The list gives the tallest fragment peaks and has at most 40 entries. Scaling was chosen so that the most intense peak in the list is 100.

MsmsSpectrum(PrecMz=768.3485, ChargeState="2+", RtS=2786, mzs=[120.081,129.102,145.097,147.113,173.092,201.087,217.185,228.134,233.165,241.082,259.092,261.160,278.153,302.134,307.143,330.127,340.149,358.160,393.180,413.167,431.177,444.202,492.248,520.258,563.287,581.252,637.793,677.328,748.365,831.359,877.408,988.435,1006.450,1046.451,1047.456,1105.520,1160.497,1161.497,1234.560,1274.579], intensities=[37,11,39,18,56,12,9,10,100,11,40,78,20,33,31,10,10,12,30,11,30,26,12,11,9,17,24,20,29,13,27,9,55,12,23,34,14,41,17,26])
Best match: TAEEVEEANAVDMK, probability 0.99
Mods: none; Mass error: +0.2 ppm; Explained intensity: 54%; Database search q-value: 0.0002; Protein match: Cytochrome b-c1 complex subunit Rieske, mitochondrial (A0A0F7SN54); Protein positions: 179-192; Protein's organism: Phaffia rhodozyma
Peak assignments: y1 = 147.113 | y2 = 278.153 | y3 = 393.180 | y4 = 492.248 | y5 = 563.287 | y6 = 677.328 | y7 = 748.365 | y8 = 877.408 | y9 = 1006.450 | y10 = 1105.520 | y11 = 1234.560 | b2 = 173.092 | b3 = 302.134 | b4 = 431.177 | y1-H2O = 129.102 | y9-H2O = 988.435 | b4-H2O = 413.167 | a2 = 145.097 | int(AE) = 201.087 | int(EE-H2O) = 241.082 | int(EE) = 259.092 | int(AEE) = 330.127 | int(EEV-H2O) = 340.149 | int(EEV) = 358.160

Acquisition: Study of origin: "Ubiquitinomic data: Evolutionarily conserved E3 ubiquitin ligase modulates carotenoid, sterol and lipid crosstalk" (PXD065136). Derived from Phaffia rhodozyma. Conditions of this sample: strain: CBS 6938; genotype: wild type; material: cells; time: 12 h culture; extract: K-ε-GG ubiquitin remnant peptide enrichment. Protease for the digest: trypsin. Mass spectrometer: Q Exactive HF-X. Fragmentation method: HCD.